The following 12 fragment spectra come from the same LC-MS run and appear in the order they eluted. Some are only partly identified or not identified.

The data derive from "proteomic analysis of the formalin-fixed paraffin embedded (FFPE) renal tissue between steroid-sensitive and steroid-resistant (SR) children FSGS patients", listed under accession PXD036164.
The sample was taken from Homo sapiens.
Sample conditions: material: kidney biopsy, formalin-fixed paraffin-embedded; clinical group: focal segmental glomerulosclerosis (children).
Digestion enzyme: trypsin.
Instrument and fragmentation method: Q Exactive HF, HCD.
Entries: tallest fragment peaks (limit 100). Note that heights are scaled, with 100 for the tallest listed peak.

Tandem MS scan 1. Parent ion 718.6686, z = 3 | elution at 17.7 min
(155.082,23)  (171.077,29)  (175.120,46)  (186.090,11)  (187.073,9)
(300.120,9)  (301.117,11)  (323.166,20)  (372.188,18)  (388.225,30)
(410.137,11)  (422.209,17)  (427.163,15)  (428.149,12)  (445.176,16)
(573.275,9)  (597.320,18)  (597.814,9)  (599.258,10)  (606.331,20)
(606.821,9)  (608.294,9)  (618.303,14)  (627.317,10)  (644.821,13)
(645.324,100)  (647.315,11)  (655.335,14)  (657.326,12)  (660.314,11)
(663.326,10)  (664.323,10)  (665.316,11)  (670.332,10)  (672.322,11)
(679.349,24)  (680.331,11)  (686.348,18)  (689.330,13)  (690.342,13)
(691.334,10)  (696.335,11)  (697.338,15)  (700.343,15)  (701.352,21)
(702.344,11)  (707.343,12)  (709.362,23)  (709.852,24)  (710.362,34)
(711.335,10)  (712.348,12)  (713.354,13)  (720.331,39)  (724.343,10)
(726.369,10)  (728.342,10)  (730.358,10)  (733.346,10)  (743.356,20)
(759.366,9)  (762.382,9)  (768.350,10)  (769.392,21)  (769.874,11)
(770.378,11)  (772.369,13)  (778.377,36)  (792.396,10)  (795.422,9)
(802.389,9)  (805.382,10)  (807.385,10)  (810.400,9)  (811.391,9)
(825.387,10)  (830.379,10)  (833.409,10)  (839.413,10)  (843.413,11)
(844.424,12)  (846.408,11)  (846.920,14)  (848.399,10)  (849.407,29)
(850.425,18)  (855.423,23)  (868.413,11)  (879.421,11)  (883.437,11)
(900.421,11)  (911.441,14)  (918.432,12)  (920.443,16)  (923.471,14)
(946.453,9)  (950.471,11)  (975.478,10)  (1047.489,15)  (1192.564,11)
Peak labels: y7 (645.324), y17^2 (778.377), y4 (388.225), y9 (849.407), y19^2 (855.423), y7^2 (323.166), internal PGPP(ox)G (422.209), y10 (920.443), b5 (445.176), b5-H2O (427.163), y19-NH3^2 (846.920), y14^2 (644.821), b5-NH3 (428.149), y17-NH3^2 iso1 (770.378), internal DGQ (301.117), y19-H2O^2 (846.408), y17-NH3^2 (769.874), b7 (599.258), y7-H2O (627.317), y8 (792.396), y15-H2O^2 (664.323)
Sequences that fit:
  GSDGQPGPP(ox)GPP(ox)GTAGFP(ox)GSP(ox)GAK	0.30
  GSDGQP(ox)GPPGPP(ox)GTAGFP(ox)GSP(ox)GAK	0.05
Same sequence; the site is what is uncertain.

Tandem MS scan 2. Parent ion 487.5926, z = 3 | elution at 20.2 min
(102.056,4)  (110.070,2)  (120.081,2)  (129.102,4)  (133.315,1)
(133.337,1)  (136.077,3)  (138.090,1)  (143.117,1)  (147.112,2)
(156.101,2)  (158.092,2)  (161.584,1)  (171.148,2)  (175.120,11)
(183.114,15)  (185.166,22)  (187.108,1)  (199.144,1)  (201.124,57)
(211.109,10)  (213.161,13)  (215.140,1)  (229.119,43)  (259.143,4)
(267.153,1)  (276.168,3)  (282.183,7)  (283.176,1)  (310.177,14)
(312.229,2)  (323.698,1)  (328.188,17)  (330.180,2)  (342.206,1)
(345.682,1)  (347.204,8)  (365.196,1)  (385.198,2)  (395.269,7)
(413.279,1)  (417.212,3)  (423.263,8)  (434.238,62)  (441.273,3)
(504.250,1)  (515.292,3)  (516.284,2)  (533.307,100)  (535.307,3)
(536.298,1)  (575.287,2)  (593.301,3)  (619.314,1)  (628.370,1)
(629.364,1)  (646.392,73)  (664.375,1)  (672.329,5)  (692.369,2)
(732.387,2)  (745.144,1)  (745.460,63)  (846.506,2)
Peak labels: y1 (175.120), y6 (672.329), imm(E) (102.056), b5 (593.301), y1-NH3 (158.092), y5 (575.287), b6 (692.369), y7^2 (385.198), imm(H) (110.070), a2 (143.117), b3 (365.196), y4 (504.250)
Sequences that fit:
  GIH(cam)VEVPPAEAER	0.20
  (cam)-GIHVEVPPAEAER	0.20
Same sequence; the site is what is uncertain.

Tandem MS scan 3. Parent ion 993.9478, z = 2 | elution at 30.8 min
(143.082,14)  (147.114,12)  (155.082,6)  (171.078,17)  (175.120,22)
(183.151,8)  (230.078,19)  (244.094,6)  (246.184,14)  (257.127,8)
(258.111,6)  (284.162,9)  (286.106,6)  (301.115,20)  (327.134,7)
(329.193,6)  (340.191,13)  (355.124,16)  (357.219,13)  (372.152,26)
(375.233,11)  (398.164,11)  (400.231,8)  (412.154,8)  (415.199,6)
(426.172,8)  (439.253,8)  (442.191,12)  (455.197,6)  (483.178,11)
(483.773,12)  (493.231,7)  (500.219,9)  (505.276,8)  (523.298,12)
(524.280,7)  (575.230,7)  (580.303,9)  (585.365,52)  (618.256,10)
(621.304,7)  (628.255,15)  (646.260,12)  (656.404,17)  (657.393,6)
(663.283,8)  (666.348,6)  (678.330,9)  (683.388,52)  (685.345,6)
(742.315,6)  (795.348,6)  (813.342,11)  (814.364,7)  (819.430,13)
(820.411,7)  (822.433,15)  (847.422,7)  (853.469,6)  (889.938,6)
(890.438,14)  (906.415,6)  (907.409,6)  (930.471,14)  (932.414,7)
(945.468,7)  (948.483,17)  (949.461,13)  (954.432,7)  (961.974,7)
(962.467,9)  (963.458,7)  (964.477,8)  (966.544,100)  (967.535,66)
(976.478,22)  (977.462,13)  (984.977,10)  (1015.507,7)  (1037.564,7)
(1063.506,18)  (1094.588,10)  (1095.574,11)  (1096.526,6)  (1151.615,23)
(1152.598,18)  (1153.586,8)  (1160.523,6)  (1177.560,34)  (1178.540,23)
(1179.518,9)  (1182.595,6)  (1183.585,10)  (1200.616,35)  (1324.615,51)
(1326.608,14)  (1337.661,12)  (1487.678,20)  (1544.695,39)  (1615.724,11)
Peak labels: y5 (585.365), y11 (1324.615), y13 (1544.695), y10 (1177.560), b4 (372.152), y12 (1487.678), internal AND (301.115), y9 (1063.506), y8 (948.483), y6 (656.404), b4-NH3 (355.124), y2 (246.184), b2 (143.082), y8-H2O (930.471), internal PIE (340.191), y7 (819.430), y3-H2O (357.219), b7-NH3 (646.260), y1 (147.114), y3 (375.233), b6-NH3 (483.178), y14 (1615.724), b6 (500.219), b7 (663.283), b5-NH3 (426.172), b3 (257.127), y10-NH3 (1160.523), internal DAG (244.094)
Sequences that fit:
  AANDAGYFNDEM(diox)APIEVK	0.90
Intensity explained: 35%
Bonds covered: 15 of 17
Protein match: 3-ketoacyl-CoA thiolase, mitochondrial (ACAA2, P42765)
Residues whose order the peaks leave open: P14-I15

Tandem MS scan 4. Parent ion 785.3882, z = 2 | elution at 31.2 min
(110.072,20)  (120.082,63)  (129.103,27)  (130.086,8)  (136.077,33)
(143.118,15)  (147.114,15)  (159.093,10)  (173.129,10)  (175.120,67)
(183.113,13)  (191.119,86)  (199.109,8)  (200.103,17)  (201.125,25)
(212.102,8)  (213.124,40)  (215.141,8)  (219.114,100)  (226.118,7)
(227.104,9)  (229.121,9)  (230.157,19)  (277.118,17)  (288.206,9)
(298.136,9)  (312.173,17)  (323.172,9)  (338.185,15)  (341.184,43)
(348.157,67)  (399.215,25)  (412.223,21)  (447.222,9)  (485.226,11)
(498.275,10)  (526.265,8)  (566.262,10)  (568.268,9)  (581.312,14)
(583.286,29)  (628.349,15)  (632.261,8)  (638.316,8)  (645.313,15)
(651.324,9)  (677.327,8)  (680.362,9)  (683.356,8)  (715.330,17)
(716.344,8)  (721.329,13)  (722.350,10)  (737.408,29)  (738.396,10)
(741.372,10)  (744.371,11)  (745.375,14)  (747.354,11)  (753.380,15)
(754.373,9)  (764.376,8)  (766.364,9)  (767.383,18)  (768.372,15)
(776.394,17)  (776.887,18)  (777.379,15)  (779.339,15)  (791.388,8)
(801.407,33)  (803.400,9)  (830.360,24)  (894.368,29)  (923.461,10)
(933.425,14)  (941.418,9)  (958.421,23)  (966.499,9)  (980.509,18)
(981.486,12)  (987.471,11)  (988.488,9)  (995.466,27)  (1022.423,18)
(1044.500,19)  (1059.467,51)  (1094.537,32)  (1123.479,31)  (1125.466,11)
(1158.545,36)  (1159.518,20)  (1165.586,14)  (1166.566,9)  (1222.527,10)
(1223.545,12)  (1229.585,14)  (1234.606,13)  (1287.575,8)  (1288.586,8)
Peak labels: y1 (175.120), b3 (341.184), b2 (213.124), y10 (1158.545), y7 (801.407), y7-CH4SO (737.408), b6 (583.286), y3 (399.215), b4 (412.223), imm(H) (110.072), y9 (1044.500), y9-CH4SO (980.509), y2 (312.173), y5 (645.313), y11 (1229.585), y11-CH4SO (1165.586), y8 (987.471), y6 (744.371), imm(W) (159.093), y4 (498.275), b6-NH3 (566.262), b3-H2O (323.172), b5 (526.265)
Sequences that fit:
  (fo)-LAQANGWGVM(ox)VSHR	0.85
Intensity explained: 27%
Bonds covered: 12 of 13
Protein match: Alpha-enolase (ENO1, P06733)
Residues whose order the peaks leave open: L1-A2

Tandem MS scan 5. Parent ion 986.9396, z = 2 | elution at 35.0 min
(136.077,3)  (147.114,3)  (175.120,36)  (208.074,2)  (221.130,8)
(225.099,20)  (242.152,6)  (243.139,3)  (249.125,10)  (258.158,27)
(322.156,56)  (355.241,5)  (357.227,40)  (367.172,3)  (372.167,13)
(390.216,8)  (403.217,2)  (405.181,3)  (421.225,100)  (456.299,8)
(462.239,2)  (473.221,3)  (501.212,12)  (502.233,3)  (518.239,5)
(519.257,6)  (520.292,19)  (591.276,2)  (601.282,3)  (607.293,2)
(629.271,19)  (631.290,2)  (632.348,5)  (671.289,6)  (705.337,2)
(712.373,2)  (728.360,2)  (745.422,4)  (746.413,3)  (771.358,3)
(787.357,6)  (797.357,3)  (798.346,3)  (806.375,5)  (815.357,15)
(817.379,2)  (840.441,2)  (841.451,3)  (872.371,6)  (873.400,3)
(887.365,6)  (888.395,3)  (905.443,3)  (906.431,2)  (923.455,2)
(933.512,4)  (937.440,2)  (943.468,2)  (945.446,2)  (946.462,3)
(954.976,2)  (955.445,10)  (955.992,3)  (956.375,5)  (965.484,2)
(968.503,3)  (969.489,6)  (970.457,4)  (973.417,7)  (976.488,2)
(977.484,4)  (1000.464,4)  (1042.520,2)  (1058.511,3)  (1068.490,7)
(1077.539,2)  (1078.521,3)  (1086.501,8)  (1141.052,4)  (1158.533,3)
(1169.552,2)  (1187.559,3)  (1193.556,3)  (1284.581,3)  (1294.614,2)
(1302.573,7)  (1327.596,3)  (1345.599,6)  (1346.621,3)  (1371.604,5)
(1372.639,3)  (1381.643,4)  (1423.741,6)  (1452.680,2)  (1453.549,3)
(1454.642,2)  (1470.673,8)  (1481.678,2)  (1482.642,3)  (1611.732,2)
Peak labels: y3 (421.225), y2 (322.156), y3-CH4SO (357.227), y1 (175.120), y2-CH4SO (258.158), b2 (225.099), b5 (629.271), y4 (520.292), b6 (815.357), b3 (372.167), b4 (501.212), y4-CH4SO (456.299), b9 (1086.501), b11 (1302.573), b8 (973.417), b9-H2O (1068.490), y7 (887.365), a6 (787.357), b7 (872.371), y5 (671.289), b10 (1187.559), internal FEQ (405.181), y10 (1158.533), b11-H2O (1284.581), a9 (1058.511), y3-H2O (403.217), b10-H2O (1169.552), y5-CH4SO (607.293), y12-H2O (1454.642)
Sequences that fit:
  SHFEQWGTLTDC(triox)VVM(ox)R	0.90
Intensity explained: 63%
Bonds covered: 14 of 15
Residues whose order the peaks leave open: S1-H2

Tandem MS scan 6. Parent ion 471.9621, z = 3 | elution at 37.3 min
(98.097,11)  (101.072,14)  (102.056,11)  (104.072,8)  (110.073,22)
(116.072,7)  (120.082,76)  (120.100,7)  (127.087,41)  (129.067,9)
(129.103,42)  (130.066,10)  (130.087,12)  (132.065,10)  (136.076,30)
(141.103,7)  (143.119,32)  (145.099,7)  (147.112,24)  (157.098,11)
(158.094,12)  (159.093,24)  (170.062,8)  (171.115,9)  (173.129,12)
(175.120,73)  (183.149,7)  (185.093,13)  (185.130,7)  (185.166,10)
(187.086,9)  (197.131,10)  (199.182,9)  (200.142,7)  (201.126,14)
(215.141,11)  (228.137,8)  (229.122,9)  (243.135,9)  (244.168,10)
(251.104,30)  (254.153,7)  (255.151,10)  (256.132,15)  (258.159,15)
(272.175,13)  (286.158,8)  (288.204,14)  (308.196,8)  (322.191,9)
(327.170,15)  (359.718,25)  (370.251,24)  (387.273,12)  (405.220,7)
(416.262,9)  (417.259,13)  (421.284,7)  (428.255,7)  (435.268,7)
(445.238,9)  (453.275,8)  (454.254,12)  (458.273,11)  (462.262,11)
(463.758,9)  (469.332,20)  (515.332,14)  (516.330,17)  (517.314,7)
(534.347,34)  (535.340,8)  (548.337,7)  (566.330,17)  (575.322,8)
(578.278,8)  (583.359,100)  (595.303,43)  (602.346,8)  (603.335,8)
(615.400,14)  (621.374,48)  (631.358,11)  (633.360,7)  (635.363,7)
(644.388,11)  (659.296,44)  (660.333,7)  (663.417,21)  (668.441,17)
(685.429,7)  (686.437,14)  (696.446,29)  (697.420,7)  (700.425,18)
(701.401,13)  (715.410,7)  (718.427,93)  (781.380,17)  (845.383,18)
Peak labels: b5 (583.359), y6 (718.427), imm(F) (120.082), y1 (175.120), y5 (621.374), b2-H2O^2 (127.087), y4 (534.347), b6 (696.446), y6^2 (359.718), b3 (370.251), y6-H2O (700.425), b5-NH3 (566.330), y4-H2O (516.330), imm(Q) (101.072), y6-NH3 (701.401), y1-NH3 (158.094), y3 (387.273), y7^2 (416.262), b2-NH3 (254.153), y4-NH3 (517.314)
Sequences that fit:
  K(me)QVVNIPSFIVR	0.85
Intensity explained: 40%
Bonds covered: 7 of 11
Protein match: Small ribosomal subunit protein uS4 (RPS9, P46781)
Residues whose order the peaks leave open: K1-V3, V4-N5, I10-V11

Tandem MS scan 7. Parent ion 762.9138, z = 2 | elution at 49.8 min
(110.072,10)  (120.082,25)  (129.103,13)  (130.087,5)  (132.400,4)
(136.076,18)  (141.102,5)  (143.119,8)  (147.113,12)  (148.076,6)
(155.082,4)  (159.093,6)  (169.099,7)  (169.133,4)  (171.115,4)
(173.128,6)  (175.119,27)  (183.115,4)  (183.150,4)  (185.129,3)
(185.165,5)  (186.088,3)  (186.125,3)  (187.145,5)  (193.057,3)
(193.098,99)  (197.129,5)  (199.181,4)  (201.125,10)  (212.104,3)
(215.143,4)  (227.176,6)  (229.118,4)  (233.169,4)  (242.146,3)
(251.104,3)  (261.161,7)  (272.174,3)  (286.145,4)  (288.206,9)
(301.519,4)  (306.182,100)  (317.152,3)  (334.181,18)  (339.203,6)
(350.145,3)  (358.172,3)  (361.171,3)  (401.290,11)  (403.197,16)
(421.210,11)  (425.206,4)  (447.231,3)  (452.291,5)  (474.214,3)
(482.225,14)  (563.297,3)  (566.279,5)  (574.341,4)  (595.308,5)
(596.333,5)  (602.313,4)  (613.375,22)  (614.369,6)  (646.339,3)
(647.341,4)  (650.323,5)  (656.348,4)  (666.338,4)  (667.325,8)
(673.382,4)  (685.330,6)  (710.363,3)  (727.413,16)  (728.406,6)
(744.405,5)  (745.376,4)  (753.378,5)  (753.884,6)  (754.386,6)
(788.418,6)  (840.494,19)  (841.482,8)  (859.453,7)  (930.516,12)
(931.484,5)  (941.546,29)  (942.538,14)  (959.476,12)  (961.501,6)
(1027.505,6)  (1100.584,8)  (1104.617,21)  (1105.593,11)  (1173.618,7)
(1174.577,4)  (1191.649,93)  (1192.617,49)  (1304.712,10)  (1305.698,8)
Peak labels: a2 (306.182), a1 (193.098), y10 (1191.649), y8 (941.546), y1 (175.119), y5 (613.375), y9 (1104.617), y7 (840.494), b2 (334.181), imm(Y) (136.076), y6 (727.413), b3-H2O (403.197), b3 (421.210), y3 (401.290), internal LS (201.125), y11 (1304.712), y2 (288.206), b5-H2O (667.325), y10-H2O (1173.618), b5 (685.330), p-NH3^2 (754.386), internal LI (227.176), internal TL-CO (187.145), internal TL-H2O (197.129), y10^2 (596.333), internal DL (229.118), internal TL (215.143), internal LI-CO (199.181), internal LS-H2O (183.115), internal SY (251.104), internal NP (212.104)
Sequences that fit:
  (cam)-YLSYTLNPDLIR	0.65

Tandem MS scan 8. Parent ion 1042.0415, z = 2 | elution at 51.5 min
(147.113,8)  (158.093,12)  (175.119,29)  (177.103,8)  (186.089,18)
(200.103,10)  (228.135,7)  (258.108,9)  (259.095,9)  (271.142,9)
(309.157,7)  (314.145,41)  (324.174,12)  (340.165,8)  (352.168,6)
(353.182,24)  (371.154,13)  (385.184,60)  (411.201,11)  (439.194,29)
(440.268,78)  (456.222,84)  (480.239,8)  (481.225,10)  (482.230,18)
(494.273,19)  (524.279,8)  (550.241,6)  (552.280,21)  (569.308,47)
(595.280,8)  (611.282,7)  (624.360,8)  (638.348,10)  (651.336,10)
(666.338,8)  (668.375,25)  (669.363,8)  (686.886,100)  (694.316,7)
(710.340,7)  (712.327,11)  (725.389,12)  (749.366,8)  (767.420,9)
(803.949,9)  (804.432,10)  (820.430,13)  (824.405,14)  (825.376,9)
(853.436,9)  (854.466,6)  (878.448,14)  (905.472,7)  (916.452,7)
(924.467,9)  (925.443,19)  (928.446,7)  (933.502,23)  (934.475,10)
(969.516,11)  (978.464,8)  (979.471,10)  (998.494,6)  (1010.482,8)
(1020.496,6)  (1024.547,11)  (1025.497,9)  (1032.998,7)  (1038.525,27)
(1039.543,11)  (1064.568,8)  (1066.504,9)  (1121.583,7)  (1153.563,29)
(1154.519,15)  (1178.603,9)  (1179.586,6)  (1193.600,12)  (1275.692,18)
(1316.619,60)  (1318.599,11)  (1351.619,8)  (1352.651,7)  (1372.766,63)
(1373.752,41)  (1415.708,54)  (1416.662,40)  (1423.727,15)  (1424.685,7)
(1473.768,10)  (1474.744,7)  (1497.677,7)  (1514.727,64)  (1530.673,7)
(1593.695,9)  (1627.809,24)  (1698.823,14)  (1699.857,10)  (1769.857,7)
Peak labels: b5 (456.222), y13 (1514.727), y11 (1316.619), b4 (385.184), y12 (1415.708), b6 (569.308), b3 (314.145), y10 (1153.563), y1 (175.119), b5-NH3 (439.194), y9 (1038.525), b7 (668.375), y14 (1627.809), b6-NH3 (552.280), y8 (925.443), y4 (494.273), b2 (186.089), y7 (824.405), a2 (158.093), internal AQ (200.103), b7-NH3 (651.336), internal AQA (271.142), y13-NH3^2 (749.366), b14 (1474.744), y6 (710.340), y9-H2O (1020.496)
Sequences that fit:
  (cam)-GAQAAIVVYDITNTDTFAR	0.75

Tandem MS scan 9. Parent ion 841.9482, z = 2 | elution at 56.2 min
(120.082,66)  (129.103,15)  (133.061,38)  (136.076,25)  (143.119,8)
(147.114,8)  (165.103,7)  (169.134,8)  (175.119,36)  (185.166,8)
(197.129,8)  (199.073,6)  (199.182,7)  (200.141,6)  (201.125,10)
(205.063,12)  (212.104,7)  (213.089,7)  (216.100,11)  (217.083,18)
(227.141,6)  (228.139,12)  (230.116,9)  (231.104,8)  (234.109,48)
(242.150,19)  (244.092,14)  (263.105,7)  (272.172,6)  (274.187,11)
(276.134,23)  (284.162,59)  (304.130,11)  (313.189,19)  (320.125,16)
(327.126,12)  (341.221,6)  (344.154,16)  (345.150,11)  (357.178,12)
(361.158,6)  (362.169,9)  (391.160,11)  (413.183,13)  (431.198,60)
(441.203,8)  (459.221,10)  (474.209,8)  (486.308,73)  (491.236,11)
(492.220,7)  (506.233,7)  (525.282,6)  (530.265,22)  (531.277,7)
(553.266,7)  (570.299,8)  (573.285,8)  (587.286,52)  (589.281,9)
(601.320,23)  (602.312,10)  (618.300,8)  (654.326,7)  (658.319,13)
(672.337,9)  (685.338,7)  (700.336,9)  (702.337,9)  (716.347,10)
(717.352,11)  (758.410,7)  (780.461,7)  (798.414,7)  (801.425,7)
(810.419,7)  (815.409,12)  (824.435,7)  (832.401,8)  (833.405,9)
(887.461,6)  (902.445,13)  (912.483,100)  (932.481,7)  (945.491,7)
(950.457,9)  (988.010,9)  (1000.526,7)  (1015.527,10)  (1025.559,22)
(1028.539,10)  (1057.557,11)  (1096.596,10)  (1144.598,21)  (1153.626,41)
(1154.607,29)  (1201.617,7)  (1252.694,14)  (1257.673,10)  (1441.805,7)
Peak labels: y8 (912.483), y4 (486.308), b4 (431.198), b3 (284.162), b6 (587.286), y11 (1153.626), y1 (175.119), y5 (601.320), y9 (1025.559), b5 (530.265), internal GAL (242.150), y12 (1252.694), b7 (658.319), b4-H2O (413.183), y10 (1096.596), y6 (716.347), y7-NH3 (798.414), b2 (227.141), internal GM(ox)VG (361.158), internal VGAL (341.221)
Sequences that fit:
  (fo)-VVGM(ox)VGALPVDDPTLR	0.90
Intensity explained: 39%
Bonds covered: 11 of 15
Protein match: N-acetyltransferase 8 (NAT8, Q9UHE5)
Residues whose order the peaks leave open: V1-V2, P9-V10, P13-L15

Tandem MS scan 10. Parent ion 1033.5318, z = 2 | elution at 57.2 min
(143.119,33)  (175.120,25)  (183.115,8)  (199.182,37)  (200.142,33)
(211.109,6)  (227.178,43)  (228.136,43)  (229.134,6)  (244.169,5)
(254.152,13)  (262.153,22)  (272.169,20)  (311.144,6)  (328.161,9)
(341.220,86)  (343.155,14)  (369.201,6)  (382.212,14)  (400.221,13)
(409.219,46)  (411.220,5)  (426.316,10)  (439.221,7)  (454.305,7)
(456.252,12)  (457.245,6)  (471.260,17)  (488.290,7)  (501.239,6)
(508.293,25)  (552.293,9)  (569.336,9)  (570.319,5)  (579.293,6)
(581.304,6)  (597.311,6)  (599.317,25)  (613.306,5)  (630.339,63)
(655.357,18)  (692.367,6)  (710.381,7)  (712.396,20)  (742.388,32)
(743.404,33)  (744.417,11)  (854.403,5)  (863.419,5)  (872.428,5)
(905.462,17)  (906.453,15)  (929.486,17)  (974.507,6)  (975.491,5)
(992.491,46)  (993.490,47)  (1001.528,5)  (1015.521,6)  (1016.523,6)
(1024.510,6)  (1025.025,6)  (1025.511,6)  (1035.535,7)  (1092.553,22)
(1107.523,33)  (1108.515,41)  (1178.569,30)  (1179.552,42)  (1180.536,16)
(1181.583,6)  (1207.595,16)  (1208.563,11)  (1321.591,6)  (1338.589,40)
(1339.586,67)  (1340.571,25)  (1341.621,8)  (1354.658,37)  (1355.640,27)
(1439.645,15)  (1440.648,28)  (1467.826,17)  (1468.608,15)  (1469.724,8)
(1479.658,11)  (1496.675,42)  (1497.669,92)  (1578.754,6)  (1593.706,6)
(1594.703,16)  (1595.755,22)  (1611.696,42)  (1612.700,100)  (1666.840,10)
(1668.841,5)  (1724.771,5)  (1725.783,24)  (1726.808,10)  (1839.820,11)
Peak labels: y5 (630.339), y11 (1354.658), a1 (143.119), y1 (175.120), b5 (599.317), y13 (1595.755), y9 (1092.553), b6 (712.396), y2 (272.169), b4 (471.260), y8 (929.486), y10 (1207.595), b3-H2O (382.212), b3 (400.221), b2-H2O (254.152), y14 (1666.840), internal QAQ (328.161), b8 (974.507), p-NH3^2 (1025.025), y13-NH3 (1578.754), p-H2O^2 (1024.510), b5-H2O (581.304), a2 (244.169), y5-NH3 (613.306)
Sequences that fit:
  (cam)-LTQAQIFDYGEIPNFPR	0.70

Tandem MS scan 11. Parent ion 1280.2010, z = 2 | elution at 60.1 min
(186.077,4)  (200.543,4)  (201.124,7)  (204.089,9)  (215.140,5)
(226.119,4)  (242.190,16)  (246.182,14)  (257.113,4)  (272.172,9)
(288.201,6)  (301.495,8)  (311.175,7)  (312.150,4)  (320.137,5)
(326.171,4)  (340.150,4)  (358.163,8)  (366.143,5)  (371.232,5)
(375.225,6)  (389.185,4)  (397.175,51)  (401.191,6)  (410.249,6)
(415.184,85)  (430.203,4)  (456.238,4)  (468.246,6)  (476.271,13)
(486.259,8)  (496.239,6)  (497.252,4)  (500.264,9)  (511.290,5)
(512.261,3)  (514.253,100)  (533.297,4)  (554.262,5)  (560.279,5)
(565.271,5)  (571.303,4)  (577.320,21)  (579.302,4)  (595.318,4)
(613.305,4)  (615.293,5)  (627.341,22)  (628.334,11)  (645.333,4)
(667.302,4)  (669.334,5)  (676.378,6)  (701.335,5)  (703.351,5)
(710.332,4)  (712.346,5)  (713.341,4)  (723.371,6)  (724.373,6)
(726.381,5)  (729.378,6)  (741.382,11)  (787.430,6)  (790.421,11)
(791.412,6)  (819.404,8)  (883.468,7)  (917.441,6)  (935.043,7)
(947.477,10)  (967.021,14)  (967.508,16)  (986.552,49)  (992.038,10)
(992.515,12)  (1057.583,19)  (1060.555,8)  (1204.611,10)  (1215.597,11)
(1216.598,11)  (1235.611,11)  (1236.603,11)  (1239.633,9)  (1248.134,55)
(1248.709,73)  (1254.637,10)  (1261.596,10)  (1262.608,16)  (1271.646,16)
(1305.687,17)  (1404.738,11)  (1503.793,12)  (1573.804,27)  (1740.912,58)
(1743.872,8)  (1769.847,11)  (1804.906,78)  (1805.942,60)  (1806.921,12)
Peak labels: b5 (514.253), b4 (415.184), b4-H2O (397.175), y9 (986.552), b15 (1573.804), b6 (627.341), y5 (577.320), y10 (1057.583), y12 (1305.687), y18^2 (967.021), y2 (246.182), y4 (476.271), y7 (790.421), b19^2 (992.038), b3 (358.163), a5 (486.259), b5-H2O (496.239), y3 (375.225), y6 (676.378), b15^2 (787.430), internal TGVL (371.232), internal PVNVT (511.290), b2 (257.113), b3-H2O (340.150)
Sequences that fit:
  (fo)-VETGVLKPGM(ox)VVTFAPVNVTTEVK	0.60
  (fo)-VETGVLKP(ox)GMVVTFAPVNVTTEVK	0.25
Same sequence; the site is what is uncertain.

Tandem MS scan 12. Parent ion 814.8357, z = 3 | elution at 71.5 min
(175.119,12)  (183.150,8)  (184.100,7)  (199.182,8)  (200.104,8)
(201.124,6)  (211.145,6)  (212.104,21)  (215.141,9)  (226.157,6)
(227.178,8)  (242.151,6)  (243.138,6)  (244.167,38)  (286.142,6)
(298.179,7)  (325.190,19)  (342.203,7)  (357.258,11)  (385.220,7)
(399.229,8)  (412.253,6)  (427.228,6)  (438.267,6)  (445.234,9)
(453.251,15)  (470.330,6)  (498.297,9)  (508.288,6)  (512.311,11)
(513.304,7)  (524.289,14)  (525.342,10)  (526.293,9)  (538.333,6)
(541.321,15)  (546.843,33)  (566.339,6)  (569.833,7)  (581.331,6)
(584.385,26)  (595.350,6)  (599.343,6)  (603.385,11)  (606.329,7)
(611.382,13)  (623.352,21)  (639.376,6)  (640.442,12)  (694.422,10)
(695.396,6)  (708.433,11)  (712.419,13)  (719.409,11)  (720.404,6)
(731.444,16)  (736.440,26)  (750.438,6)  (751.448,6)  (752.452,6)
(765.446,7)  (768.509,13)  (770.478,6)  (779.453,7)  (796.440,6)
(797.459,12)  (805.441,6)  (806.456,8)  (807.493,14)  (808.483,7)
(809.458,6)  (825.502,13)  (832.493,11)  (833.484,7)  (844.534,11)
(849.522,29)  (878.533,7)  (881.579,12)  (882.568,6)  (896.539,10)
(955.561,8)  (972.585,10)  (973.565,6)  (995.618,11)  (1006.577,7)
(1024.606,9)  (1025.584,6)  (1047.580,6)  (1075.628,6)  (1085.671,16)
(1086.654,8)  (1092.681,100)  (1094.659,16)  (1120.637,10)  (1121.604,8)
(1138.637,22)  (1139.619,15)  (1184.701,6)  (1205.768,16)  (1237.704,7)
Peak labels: y10 (1092.681), y2 (244.167), y10^2 (546.843), b11 (1138.637), internal PN (212.104), internal PNIQAV (623.352), internal LPN (325.190), y11 (1205.768), b10^2 (541.321), b7-H2O (807.493), y7 (768.509), b7 (825.502), b5 (611.382), b6 (712.419), y6 (640.442), y8 (881.579), y9 (995.618), b4 (512.311), y11^2 (603.385), b6-H2O (694.422), b11-H2O (1120.637), b8 (896.539), internal LGK(succ)V (498.297), b9 (1024.606), internal TI (215.141), b2 (227.178), internal AQ (200.104), internal LP-CO (183.150), a2 (199.182), b11-NH3 (1121.604), b12 (1237.704), b8-H2O (878.533), b7-NH3 (808.483), y15-NH3^2 (765.446), b9-H2O (1006.577), b11^2 (569.833), internal NIQA (427.228), y2-H2O (226.157), internal LP (211.145), b6-NH3 (695.396), y4 (470.330), internal GK(succ) (286.142), internal VT (201.124), internal IQAV (412.253), internal IQ (242.151), y10-NH3^2 (538.333)
Sequences that fit:
  LLGK(succ)VTIAQGGVLPNIQAVLLPK	0.80